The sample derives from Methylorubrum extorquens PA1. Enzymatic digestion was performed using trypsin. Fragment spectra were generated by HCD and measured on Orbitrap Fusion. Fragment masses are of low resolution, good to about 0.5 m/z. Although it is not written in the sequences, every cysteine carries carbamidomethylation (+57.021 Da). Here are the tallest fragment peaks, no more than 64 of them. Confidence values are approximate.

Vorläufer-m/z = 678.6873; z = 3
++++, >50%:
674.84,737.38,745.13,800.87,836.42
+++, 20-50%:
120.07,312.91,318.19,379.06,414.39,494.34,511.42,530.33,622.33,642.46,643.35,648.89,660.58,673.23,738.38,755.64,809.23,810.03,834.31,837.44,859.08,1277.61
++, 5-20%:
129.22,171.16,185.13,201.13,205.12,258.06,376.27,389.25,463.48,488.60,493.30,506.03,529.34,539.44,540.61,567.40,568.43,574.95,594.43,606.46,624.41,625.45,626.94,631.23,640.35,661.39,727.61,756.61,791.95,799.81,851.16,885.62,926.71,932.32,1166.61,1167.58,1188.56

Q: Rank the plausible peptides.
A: LGLSSALIIGGSEVDENFGR (prob. 99%)

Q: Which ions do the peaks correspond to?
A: y6 at 737.38; y7 at 836.42; y6 M+1 at 738.38; y5 at 622.33; immonium F at 120.07; b7 at 642.46; y7 M+1 at 837.44; b8 at 755.64; b7 M+1 at 643.35; y12++ or b14-H2O++ at 640.35; b6 at 529.34; y11 at 1166.61; b2 at 171.16; y4 at 493.30; y11-H2O++ at 574.95; b10++ at 463.48; b7-H2O at 624.41

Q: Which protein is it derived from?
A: Large ribosomal subunit protein uL4 (rplD, A9W4Q2), residues 145 to 164.

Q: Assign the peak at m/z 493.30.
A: m/z 493.30 is labelled y4, which refers to the last 4 residues (NFGR), charge 1+.

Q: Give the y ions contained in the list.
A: y4, y5, y6, y7 and y11.

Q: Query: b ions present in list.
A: b2, b6, b7, b8 and b10.